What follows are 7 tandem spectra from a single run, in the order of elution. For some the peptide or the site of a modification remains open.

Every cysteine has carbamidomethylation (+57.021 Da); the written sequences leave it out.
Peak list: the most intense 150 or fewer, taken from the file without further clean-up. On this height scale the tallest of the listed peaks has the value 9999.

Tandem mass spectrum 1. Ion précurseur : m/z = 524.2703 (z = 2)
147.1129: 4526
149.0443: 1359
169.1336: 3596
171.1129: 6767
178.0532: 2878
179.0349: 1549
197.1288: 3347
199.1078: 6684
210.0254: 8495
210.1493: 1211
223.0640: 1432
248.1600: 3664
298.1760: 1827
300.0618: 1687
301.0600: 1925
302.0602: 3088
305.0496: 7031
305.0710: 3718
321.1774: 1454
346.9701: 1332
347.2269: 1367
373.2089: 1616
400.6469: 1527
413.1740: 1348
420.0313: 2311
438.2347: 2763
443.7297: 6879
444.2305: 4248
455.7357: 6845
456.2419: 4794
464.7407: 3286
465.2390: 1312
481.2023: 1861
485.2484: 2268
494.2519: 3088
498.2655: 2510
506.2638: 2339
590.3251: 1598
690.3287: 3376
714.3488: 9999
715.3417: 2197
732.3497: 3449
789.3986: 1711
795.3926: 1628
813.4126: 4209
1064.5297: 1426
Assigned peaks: none made
Plausible peptides: not identified
Measured neutral mass: 1046.526 Da

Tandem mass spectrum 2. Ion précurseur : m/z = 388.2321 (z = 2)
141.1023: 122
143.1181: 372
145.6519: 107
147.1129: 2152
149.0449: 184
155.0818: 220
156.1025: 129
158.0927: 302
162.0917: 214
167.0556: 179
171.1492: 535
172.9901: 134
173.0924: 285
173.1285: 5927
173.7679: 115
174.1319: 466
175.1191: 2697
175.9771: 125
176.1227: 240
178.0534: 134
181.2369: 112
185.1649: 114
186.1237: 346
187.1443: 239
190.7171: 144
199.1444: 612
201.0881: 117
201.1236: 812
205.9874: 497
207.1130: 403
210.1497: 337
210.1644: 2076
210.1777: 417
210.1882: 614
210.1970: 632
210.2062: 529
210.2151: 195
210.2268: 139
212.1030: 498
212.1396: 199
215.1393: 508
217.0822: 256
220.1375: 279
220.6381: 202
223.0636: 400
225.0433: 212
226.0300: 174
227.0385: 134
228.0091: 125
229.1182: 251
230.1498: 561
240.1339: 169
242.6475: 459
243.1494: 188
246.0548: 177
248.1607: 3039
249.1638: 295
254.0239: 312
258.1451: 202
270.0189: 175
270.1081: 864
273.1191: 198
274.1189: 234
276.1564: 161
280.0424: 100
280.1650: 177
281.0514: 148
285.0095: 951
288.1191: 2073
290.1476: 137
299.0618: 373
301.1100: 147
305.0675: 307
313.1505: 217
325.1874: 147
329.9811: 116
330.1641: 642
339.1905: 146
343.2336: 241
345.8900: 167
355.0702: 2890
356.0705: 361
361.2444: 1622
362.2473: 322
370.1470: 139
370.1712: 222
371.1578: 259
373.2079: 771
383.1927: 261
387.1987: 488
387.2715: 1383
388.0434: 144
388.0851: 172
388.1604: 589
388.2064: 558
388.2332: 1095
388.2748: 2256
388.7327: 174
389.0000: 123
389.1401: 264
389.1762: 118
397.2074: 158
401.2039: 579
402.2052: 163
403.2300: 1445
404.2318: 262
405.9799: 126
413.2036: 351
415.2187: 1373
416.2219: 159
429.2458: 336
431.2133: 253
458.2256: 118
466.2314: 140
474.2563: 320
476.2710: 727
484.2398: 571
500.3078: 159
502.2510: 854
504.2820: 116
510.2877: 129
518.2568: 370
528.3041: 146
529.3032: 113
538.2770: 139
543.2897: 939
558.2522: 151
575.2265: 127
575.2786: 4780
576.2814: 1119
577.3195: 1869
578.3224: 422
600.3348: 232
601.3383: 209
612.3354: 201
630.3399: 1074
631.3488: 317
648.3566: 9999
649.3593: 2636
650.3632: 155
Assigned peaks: none made
Plausible peptides: no confident match
Measured neutral mass: 774.450 Da

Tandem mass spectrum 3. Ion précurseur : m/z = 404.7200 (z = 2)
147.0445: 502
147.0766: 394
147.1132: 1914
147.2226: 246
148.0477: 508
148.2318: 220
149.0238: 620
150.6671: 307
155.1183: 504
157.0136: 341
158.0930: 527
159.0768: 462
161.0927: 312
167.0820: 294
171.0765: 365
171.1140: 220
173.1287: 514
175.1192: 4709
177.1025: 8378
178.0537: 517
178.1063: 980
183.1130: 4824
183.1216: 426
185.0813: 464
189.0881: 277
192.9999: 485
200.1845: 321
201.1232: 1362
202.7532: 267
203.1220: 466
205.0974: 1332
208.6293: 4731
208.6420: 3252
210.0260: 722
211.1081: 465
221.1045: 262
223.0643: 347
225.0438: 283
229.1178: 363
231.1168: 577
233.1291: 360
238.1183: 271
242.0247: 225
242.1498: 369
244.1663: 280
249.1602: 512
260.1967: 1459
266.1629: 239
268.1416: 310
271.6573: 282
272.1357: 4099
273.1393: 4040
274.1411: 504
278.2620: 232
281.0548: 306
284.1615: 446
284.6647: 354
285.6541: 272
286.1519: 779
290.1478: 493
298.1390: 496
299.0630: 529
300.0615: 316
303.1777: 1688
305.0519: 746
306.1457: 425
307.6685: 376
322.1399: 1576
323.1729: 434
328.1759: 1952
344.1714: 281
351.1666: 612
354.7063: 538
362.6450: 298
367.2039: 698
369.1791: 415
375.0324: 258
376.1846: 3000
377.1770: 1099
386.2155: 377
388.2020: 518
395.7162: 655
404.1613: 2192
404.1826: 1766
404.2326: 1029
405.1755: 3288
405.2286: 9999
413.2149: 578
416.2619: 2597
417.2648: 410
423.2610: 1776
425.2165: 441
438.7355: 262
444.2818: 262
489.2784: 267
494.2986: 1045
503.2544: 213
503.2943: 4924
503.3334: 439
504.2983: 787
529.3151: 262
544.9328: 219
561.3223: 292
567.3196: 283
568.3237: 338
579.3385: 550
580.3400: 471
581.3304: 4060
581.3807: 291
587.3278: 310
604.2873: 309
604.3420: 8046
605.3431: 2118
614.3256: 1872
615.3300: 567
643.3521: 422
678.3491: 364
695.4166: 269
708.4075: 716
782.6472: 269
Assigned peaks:
158.0930  y1-17
175.1192  y1
177.1025  a2
178.1063  a2 isotope
205.0974  b2
286.1519  y2-17
303.1777  y2
306.1457  b3
367.2039  y6-18^2
395.7162  prec-18^2
416.2619  y3
417.2648  y3 isotope
503.2943  y4
504.2983  y4 isotope
604.3420  y5
605.3431  y5 isotope
Plausible peptides:
#1 GFTSLQR - likely, 70%
#2 anything else - unlikely, 30%
Measured neutral mass: 807.425 Da

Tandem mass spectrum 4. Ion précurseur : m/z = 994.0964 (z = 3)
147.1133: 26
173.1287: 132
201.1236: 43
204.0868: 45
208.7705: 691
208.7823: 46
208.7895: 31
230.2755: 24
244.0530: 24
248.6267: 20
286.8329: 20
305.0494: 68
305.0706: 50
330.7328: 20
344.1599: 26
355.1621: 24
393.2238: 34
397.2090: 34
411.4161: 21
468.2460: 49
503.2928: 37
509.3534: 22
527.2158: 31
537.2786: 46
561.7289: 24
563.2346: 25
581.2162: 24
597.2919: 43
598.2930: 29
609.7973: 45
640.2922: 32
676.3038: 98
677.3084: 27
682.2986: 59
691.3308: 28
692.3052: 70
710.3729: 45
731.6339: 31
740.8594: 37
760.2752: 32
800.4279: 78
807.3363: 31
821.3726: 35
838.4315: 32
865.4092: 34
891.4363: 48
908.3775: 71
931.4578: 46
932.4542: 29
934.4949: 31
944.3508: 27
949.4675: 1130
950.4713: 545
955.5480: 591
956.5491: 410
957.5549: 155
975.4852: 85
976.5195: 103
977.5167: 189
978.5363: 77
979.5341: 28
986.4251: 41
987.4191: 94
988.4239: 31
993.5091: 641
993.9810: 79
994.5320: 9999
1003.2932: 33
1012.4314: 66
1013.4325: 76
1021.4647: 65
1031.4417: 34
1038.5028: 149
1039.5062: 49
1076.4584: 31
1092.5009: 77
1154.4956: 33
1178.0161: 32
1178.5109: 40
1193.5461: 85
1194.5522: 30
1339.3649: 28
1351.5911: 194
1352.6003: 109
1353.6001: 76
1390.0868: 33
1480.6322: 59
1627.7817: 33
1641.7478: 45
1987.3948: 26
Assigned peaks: none made
Plausible peptides: unknown
Measured neutral mass: 2979.267 Da

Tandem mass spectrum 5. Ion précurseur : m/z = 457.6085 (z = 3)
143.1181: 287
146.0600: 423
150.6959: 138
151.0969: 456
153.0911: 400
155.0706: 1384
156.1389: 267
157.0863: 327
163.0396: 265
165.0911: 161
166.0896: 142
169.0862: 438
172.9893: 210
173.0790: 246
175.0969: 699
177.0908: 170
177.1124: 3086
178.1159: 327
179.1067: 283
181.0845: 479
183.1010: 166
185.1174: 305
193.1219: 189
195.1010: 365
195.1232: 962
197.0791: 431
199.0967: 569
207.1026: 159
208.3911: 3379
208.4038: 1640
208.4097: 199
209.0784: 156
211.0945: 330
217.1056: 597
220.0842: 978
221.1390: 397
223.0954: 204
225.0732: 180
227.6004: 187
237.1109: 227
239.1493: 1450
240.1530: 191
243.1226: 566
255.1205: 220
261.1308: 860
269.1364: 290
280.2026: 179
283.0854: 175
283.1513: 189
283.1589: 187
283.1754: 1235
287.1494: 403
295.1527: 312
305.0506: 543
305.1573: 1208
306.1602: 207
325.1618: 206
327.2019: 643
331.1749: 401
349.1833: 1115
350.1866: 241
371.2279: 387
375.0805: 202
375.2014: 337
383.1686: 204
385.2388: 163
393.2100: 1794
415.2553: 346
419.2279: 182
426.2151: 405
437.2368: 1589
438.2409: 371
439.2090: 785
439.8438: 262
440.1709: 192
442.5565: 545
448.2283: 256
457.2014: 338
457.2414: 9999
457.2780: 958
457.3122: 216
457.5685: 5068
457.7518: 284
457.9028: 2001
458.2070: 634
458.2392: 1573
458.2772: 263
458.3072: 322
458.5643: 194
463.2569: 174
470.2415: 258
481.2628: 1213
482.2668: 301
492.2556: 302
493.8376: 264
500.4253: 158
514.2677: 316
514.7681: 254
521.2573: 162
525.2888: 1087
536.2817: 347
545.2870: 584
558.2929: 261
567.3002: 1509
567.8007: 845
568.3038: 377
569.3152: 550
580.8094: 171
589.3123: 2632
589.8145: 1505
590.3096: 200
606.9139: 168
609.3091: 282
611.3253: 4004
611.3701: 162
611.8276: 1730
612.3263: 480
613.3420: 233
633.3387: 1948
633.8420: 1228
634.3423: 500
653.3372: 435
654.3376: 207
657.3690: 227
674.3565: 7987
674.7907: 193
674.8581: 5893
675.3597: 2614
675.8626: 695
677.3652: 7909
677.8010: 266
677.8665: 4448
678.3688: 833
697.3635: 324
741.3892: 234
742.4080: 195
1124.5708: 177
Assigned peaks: none made
Plausible peptides: unidentified
Measured neutral mass: 1369.804 Da

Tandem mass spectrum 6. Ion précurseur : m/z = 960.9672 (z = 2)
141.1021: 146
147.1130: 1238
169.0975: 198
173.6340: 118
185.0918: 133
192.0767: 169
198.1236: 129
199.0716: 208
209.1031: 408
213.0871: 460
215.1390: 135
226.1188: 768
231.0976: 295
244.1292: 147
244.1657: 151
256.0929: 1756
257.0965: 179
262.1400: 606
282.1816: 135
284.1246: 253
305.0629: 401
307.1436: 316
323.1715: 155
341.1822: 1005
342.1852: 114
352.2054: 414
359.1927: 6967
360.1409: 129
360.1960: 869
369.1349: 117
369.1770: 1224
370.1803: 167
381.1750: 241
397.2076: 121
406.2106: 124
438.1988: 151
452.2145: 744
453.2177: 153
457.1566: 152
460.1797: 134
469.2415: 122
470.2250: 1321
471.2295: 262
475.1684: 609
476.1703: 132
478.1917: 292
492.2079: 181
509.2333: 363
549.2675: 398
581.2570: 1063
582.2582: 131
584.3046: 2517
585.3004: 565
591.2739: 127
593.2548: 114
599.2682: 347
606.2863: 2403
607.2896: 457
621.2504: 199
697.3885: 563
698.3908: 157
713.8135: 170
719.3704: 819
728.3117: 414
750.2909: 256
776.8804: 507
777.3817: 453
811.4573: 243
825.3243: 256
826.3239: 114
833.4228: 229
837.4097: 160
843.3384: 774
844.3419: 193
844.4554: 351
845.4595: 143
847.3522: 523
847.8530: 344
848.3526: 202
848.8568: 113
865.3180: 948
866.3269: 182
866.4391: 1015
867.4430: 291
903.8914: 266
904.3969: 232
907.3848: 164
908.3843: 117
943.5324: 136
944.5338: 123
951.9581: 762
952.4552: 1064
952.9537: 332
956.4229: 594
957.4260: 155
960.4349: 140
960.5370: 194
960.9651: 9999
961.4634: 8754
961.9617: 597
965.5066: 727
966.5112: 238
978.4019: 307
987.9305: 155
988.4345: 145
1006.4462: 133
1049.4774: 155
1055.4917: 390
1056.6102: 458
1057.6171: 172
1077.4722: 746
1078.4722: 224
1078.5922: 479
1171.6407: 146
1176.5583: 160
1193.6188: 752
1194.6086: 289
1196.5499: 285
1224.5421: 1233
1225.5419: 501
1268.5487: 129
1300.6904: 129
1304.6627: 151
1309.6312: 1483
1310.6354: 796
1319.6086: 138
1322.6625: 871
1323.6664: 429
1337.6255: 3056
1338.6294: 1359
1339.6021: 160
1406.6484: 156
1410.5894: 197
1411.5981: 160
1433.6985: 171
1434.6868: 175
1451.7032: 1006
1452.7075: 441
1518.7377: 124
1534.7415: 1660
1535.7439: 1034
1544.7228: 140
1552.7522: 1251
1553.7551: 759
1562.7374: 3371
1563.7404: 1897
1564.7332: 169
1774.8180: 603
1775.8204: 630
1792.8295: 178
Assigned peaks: none made
Plausible peptides: no confident match
Measured neutral mass: 1919.920 Da

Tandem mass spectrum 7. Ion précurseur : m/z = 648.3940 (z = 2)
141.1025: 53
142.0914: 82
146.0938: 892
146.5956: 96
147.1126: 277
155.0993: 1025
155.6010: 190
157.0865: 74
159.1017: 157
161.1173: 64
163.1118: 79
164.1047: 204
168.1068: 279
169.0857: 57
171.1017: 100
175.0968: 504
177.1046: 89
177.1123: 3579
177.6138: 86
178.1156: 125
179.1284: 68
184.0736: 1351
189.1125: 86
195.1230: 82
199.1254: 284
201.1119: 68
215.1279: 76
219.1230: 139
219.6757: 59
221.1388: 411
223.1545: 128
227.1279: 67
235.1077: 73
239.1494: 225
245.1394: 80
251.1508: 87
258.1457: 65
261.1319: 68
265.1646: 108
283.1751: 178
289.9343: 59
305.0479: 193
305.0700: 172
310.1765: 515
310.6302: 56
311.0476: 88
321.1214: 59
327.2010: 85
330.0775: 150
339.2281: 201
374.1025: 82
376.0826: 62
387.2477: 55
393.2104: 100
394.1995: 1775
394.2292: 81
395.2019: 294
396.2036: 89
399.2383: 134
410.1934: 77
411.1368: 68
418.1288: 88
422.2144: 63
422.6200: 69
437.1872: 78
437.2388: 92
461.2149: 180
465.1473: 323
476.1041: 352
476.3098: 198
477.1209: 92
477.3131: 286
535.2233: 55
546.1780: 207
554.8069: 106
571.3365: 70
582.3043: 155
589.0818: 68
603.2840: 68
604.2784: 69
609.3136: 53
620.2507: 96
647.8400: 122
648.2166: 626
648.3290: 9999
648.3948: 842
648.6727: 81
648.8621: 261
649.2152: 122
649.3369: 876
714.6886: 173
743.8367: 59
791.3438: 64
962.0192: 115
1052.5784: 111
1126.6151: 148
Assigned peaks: none made
Plausible peptides: none found
Measured neutral mass: 1294.773 Da

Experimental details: The origin of the sample is Mus musculus. The sample: material: cerebrospinal fluid. The protease used was trypsin. Note that the data were acquired on Q Exactive HF with HCD fragmentation.